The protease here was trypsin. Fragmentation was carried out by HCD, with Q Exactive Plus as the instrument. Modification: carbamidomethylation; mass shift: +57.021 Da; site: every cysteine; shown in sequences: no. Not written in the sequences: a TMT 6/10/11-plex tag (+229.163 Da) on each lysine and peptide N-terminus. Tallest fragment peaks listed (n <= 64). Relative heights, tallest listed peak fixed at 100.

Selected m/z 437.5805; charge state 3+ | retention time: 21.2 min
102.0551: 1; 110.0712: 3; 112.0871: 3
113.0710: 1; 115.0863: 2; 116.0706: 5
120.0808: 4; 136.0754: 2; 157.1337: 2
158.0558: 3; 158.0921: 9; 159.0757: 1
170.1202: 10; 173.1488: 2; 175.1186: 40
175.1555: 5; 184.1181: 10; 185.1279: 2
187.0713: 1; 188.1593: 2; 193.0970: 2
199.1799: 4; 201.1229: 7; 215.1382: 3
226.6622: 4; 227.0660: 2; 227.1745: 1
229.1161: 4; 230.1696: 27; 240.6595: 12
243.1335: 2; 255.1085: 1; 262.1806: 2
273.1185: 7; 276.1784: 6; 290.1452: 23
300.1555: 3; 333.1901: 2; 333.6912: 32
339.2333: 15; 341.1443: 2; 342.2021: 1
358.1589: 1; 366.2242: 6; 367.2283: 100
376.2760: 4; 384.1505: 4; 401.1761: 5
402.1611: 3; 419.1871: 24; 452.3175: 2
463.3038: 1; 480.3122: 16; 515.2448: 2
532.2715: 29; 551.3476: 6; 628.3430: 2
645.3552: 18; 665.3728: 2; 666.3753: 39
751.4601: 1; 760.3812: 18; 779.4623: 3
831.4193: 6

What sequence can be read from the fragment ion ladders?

Precursor: m/z 437.5805; charge: 3+; neutral mass: 1309.720 Da.

y ladder (C-terminus first), start = water + proton (19.018):
y1 175.1186: +156.1008 = R
y2 290.1452: +115.0266 = D
y3 419.1871: +129.0419 = E
y4 532.2715: +113.0844 = L/I
y5 645.3552: +113.0837 = L/I
y6 760.3812: +115.0260 = D
y7 831.4193: +71.0381 = A
Mass difference, last y ion to MH+: 479.31 = possibly H + L/I, after taking off the terminal +229.16 (order not shown)

The b series goes from the N-terminus, and its starting value is a proton (1.007):
b1 367.2283: +366.2210 = H with the terminal +229.16
b2 480.3122: +113.0839 = L/I
b3 551.3476: +71.0354 = A
b4 666.3753: +115.0277 = D
b5 779.4623: +113.0870 = L/I

Match = HLADLLEDR, mass (calc.) = 1309.719 Da. These steps cannot tell L from I.

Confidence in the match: 0.99
Assigned peaks: 175.1186 y1; 290.1452 y2; 419.1871 y3; 532.2715 y4; 645.3552 y5; 760.3812 y6; 831.4193 y7; 367.2283 b1; 184.1181 b1^2; 480.3122 b2; 240.6595 b2^2; 551.3476 b3; 276.1784 b3^2; 666.3753 b4; 333.6912 b4^2; 779.4623 b5; 158.0921 y1-NH3; 273.1185 y2-NH3; 401.1761 y3-H2O; 402.1611 y3-NH3; 515.2448 y4-NH3; 339.2333 a1; 452.3175 a2; 751.4601 a5; 157.1337 internal-LA-CO; 159.0757 internal-AD-CO; 185.1279 internal-LA; 187.0713 internal-AD; 199.1799 internal-LL-CO; 201.1229 internal-DL-CO; 215.1382 internal-LE-CO; 227.1745 internal-LL; 229.1161 internal-DL; 243.1335 internal-LE; 300.1555 internal-LAD; 342.2021 internal-DLL; 358.1589 internal-LED; 102.0551 imm E; 110.0712 imm H; 112.0871 imm R-NH3; 230.1696 whole tag